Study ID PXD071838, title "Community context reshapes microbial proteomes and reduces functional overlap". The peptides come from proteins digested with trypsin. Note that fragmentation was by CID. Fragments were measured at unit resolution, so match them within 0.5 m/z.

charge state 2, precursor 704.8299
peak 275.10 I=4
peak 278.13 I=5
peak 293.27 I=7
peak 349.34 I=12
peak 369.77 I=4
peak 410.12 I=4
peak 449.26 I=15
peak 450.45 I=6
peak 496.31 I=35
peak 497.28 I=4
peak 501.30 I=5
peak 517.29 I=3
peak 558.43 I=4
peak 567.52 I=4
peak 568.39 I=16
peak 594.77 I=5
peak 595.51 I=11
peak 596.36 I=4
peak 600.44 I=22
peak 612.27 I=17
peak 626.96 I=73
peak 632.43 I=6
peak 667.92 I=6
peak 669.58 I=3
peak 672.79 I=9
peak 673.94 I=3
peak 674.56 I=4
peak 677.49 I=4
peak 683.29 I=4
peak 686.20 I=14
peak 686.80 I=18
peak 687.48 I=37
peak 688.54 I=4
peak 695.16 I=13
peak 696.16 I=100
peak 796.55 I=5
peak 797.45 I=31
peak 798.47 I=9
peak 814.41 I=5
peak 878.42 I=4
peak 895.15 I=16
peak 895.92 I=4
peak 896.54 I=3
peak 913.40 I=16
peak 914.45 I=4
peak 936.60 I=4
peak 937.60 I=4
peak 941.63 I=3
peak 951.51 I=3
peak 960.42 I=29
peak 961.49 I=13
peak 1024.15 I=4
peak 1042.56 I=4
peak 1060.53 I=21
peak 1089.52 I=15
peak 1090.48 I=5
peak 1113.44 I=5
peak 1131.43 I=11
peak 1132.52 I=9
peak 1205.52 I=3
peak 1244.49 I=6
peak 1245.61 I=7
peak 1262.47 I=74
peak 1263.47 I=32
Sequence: GVYEYTTVM[+15.9949]AMK
Probability: 0.99
Mods: oxidation on M9
Explained intensity: 56%
Backbone bonds with an ion: 9 of 11
Neutral mass: 1407.645 Da
Stretches of unproven order: G1-V2
Peaks accounted for:
y2	278.13
y3	349.34
b4	449.26
b4+i	450.45
y4	496.31
y4+i	497.28
y5	595.51
y5+i	596.36
b5	612.27
y10²⁺	626.96
y7	797.45
y7+i	798.47
b7	814.41
b8	913.40
b8+i	914.45
y8	960.42
y8+i	961.49
b9-H2O	1042.56
b9	1060.53
y9	1089.52
y9+i	1090.48
b10-H2O	1113.44
b10	1131.43
b10+i	1132.52
b11-H2O	1244.49
b11	1262.47
b11+i	1263.47